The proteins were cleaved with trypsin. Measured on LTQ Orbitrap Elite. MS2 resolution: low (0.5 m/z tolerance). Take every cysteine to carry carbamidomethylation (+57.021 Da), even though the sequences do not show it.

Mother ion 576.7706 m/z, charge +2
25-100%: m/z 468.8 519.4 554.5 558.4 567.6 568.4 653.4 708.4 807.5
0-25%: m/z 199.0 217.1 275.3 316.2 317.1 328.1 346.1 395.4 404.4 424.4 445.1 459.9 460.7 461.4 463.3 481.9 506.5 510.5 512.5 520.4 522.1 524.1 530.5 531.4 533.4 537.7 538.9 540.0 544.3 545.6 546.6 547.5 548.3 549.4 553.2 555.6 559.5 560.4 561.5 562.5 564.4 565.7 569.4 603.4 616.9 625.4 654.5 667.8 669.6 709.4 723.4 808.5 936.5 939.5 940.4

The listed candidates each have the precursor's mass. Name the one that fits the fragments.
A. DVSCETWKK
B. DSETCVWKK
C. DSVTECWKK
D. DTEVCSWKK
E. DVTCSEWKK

D - DTEVCSWKK. Matched fragment ions of the b and y series: 5 for A, 4 for B, 3 for C, 12 for D and 4 for E.

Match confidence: secure, 99%
Explained peaks:
199.0: b2-H2O
217.1: b2
275.3: y2
328.1: b3-H2O
346.1: b3
404.4: y6 2+
445.1: b4
461.4: y3
468.8: y7 2+
519.4: y8 2+
548.3: y4
567.6: precursor-H2O 2+
708.4: y5
709.4: y5 iso1
807.5: y6
808.5: y6 iso1
936.5: y7